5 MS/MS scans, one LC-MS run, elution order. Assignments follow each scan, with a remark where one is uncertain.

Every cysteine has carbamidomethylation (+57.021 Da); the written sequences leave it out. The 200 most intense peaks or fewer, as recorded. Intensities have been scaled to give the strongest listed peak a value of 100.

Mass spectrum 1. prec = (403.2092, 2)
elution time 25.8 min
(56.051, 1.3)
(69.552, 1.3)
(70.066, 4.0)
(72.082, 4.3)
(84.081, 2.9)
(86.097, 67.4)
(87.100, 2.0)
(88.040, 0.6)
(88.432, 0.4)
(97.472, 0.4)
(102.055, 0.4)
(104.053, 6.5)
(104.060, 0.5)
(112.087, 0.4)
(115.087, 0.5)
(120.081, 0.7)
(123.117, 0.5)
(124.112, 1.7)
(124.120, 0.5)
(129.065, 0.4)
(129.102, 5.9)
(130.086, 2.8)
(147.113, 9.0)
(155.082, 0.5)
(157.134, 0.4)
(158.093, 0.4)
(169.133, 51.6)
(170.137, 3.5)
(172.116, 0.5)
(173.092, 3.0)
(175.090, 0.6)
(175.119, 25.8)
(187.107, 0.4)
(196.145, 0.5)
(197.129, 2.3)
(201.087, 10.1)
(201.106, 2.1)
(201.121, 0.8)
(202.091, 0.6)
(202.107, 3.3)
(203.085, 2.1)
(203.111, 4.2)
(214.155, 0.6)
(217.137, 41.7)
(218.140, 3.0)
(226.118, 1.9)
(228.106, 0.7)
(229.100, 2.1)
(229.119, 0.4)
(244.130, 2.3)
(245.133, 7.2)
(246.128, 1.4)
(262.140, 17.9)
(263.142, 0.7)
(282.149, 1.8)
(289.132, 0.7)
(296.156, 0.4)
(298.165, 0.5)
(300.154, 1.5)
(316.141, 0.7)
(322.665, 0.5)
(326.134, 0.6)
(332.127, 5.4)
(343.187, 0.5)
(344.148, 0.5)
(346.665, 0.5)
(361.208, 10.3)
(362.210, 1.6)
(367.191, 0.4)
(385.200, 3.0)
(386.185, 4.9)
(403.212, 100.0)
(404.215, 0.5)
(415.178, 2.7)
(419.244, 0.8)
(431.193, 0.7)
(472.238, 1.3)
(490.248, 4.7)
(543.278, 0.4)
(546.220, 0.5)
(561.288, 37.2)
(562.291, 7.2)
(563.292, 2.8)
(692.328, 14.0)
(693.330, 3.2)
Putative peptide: none found

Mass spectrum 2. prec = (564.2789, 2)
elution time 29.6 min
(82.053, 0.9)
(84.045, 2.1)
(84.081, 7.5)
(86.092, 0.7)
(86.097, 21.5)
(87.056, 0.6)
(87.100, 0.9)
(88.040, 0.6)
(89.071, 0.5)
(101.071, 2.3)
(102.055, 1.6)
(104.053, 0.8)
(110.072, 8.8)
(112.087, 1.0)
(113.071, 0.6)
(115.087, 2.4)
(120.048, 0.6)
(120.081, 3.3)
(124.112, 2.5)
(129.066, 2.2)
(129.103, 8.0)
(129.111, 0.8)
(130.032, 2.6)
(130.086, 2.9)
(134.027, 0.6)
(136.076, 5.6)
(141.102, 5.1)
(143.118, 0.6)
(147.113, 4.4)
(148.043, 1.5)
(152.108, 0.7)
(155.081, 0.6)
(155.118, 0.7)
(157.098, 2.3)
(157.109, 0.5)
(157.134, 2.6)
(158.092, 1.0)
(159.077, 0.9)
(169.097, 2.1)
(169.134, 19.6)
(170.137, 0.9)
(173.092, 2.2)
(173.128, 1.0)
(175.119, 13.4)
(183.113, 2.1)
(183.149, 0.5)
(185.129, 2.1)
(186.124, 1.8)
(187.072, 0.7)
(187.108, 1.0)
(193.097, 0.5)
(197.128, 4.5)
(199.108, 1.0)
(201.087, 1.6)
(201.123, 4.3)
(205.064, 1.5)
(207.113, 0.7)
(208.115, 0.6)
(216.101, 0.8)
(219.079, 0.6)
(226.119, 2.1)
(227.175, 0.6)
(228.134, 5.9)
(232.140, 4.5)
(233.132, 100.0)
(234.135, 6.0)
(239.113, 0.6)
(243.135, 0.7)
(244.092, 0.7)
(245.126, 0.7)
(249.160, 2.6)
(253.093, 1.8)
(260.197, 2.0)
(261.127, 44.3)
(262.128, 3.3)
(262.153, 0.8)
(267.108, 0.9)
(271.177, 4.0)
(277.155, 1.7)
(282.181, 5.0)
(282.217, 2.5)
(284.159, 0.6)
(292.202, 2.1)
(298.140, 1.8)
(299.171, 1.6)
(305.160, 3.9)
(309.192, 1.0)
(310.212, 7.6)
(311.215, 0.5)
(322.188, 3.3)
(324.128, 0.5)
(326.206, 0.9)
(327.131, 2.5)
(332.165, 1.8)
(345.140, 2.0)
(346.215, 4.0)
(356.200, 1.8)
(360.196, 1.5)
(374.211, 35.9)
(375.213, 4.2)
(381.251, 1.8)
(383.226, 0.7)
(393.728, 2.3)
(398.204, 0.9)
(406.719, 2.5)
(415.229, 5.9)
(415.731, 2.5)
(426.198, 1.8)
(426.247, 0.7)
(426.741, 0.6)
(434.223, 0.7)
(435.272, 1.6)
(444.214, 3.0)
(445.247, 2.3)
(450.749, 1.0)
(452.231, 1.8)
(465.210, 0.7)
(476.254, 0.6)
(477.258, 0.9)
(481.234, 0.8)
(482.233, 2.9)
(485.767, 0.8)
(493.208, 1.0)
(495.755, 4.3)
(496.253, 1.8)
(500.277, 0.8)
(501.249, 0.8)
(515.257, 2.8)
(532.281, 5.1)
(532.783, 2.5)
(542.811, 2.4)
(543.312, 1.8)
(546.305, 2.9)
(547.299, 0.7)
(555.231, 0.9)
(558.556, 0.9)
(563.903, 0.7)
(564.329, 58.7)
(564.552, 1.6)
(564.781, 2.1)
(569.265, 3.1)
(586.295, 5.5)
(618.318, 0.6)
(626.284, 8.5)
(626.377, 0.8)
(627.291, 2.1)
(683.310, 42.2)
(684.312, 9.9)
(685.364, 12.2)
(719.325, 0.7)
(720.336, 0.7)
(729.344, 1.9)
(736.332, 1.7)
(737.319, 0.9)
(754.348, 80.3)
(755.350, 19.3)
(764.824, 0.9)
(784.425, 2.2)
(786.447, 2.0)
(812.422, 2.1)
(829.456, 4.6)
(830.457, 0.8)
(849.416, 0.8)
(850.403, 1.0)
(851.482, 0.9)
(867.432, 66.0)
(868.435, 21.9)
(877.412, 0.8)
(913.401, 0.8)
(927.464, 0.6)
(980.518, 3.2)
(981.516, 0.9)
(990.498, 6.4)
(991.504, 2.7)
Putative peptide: unidentified
Some peaks fit a peptide that may have been co-isolated: GADTVVAAPDGR, 2+, precursor 564.78. Ions: b2 129.066, y1 175.119, y2 232.140, b3 244.092, b4 345.140, y5 515.257, y6 586.295, y7 685.364

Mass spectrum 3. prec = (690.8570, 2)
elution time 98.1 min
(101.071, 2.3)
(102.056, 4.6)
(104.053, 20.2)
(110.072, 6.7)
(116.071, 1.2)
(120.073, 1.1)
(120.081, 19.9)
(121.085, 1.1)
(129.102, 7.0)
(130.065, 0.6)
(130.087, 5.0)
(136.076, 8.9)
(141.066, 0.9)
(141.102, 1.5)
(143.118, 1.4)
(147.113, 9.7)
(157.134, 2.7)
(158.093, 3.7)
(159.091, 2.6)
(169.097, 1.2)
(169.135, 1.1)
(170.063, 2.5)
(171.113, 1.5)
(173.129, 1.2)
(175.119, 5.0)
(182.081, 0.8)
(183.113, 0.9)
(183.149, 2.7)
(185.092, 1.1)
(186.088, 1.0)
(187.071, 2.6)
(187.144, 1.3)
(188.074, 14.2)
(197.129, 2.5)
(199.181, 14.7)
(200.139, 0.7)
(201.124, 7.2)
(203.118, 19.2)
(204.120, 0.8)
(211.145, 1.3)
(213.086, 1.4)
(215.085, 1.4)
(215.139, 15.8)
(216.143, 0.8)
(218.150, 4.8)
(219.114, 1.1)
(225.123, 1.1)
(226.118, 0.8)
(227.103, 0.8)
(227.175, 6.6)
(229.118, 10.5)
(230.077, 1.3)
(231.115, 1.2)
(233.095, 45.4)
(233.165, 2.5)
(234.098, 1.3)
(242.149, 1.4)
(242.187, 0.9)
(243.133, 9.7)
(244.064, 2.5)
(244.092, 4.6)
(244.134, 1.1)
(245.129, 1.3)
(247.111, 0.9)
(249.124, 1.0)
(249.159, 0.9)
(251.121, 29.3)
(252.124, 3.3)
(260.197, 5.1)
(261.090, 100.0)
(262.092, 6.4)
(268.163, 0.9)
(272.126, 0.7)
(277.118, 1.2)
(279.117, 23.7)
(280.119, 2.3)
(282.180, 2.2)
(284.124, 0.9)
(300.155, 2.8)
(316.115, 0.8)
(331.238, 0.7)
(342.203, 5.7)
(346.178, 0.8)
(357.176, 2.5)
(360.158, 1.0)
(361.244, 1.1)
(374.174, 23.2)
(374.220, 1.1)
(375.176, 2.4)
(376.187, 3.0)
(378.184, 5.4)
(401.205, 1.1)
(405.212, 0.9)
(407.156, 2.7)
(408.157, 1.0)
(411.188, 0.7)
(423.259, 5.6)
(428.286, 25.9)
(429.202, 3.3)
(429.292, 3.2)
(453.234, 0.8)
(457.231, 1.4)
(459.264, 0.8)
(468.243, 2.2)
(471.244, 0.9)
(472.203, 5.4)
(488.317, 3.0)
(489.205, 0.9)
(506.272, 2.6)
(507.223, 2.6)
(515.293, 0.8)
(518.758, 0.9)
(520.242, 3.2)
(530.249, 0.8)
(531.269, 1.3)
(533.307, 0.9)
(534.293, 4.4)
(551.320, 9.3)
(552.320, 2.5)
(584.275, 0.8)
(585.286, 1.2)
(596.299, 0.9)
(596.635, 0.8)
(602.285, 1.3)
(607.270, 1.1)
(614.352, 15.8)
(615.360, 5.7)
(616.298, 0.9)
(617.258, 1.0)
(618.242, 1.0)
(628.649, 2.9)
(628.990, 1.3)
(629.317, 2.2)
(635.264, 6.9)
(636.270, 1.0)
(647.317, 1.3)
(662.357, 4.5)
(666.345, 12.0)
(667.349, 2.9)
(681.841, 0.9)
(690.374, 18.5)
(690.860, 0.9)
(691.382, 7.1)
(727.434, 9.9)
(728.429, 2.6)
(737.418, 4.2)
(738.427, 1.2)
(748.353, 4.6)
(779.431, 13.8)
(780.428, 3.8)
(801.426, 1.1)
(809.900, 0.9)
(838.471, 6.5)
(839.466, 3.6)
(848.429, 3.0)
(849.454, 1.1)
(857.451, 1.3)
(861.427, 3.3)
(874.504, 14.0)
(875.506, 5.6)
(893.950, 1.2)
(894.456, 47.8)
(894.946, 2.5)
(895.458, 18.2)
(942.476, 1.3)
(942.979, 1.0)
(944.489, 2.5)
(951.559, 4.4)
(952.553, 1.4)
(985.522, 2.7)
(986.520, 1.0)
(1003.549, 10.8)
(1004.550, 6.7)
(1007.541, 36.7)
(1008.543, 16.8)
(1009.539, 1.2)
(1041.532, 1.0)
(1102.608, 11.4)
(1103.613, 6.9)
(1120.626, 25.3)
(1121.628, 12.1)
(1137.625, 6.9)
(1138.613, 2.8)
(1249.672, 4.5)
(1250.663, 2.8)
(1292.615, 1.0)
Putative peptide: none found
Some peaks fit a peptide that may have been co-isolated: FMVEFLGEPLAK, 2+, precursor 690.86. Ions: y1 147.113, y2 218.150, b2 279.117, b3 378.184, y4 428.286, b4 507.223, y6 614.352, y7 727.434, y8 874.504, y9 1003.549, y10 1102.608

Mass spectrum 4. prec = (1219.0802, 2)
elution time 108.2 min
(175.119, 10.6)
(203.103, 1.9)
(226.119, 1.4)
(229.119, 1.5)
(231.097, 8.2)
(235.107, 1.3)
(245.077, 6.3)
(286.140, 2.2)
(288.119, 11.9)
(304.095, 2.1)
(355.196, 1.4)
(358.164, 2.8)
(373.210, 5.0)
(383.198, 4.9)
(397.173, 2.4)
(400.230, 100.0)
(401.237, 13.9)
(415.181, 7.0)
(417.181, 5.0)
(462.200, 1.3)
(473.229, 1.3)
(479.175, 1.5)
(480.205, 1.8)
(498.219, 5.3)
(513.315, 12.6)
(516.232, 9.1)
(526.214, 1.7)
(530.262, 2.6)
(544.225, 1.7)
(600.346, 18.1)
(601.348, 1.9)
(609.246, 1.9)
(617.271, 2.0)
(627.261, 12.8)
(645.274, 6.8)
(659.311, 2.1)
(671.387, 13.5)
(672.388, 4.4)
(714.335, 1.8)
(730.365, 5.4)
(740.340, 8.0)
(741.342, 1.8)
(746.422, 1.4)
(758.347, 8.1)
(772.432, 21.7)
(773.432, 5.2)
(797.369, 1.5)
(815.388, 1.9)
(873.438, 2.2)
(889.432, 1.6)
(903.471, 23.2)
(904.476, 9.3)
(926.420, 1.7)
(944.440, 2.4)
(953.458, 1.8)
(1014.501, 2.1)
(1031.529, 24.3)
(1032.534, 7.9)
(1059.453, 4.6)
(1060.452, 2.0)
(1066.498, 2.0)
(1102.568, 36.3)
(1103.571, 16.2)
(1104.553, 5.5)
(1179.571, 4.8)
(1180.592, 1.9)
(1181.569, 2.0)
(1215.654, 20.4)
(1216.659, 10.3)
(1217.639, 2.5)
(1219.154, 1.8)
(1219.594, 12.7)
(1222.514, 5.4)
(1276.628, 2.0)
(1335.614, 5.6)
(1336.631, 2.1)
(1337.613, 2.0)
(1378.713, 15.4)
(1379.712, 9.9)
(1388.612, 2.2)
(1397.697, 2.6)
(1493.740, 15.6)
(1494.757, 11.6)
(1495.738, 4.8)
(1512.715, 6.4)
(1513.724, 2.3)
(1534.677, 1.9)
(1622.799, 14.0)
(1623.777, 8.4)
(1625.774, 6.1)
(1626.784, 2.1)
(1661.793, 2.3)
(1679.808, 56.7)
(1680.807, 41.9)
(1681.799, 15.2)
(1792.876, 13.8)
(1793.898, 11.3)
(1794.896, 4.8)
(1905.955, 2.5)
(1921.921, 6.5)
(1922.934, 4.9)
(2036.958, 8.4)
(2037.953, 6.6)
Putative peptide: no confident match

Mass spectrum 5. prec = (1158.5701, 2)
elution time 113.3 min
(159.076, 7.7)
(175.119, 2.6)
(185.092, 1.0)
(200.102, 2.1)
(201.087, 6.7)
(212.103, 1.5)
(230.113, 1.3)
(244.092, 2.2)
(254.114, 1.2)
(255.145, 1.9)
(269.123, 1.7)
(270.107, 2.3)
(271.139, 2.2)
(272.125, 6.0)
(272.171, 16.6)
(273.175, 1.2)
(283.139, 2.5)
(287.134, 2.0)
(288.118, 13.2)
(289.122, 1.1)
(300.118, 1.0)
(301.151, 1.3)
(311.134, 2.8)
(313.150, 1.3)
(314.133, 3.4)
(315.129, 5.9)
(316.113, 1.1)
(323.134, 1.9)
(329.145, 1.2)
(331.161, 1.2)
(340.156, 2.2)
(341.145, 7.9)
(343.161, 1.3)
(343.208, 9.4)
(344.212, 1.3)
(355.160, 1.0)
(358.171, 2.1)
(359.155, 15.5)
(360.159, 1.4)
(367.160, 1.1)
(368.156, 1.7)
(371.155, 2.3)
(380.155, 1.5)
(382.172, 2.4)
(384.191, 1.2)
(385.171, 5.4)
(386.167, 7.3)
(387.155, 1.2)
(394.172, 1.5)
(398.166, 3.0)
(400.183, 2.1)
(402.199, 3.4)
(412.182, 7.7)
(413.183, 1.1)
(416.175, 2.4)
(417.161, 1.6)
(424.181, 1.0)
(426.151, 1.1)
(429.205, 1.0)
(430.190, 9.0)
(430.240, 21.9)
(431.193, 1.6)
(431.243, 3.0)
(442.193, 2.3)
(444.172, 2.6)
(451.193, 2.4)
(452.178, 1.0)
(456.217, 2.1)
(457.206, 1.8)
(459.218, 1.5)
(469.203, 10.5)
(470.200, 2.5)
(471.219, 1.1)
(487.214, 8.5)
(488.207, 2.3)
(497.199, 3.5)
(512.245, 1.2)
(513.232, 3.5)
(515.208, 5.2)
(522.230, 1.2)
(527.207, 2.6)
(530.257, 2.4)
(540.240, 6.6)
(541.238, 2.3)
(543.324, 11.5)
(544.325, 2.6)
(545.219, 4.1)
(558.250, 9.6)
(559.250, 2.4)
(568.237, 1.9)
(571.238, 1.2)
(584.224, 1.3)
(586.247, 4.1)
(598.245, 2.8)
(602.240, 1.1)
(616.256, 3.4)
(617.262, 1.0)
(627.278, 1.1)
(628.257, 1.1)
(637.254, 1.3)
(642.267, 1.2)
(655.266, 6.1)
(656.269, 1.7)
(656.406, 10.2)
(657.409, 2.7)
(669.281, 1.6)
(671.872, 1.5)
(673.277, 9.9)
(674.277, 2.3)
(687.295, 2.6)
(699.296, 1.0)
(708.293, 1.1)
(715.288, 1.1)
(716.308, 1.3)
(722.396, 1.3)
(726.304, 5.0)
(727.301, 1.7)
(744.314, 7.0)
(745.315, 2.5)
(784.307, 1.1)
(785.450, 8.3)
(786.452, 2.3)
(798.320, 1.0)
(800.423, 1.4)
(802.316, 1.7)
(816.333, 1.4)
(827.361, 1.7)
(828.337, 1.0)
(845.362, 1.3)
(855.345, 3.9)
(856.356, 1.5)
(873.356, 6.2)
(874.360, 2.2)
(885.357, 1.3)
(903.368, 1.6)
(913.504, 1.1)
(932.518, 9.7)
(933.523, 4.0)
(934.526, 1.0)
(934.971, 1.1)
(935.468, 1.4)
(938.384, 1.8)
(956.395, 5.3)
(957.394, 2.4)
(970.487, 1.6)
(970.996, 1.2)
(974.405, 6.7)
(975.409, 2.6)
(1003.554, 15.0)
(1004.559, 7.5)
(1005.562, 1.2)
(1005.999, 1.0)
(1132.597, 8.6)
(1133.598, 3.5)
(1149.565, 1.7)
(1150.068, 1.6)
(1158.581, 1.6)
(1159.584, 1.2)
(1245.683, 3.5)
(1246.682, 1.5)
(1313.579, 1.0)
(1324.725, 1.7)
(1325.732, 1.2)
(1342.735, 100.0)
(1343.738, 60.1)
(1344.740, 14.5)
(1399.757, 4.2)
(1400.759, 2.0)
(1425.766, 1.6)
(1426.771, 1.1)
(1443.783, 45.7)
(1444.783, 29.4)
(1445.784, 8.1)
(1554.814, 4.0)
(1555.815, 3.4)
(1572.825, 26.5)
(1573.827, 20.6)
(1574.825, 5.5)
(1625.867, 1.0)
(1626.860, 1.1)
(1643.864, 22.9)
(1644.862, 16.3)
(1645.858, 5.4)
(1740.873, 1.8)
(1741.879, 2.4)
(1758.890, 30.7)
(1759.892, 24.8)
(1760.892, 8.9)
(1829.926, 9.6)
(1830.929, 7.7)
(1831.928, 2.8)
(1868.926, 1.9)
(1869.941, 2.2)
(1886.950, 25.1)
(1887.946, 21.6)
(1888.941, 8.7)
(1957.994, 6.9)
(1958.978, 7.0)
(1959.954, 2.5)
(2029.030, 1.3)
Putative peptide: unidentified

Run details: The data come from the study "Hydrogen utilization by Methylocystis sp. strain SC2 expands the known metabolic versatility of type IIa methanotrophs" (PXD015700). The sample was taken from Methylocystis hydrogenophila. The sample: strain: SC2; material: cells. The proteins were cleaved with trypsin. Spectra were acquired on Q Exactive.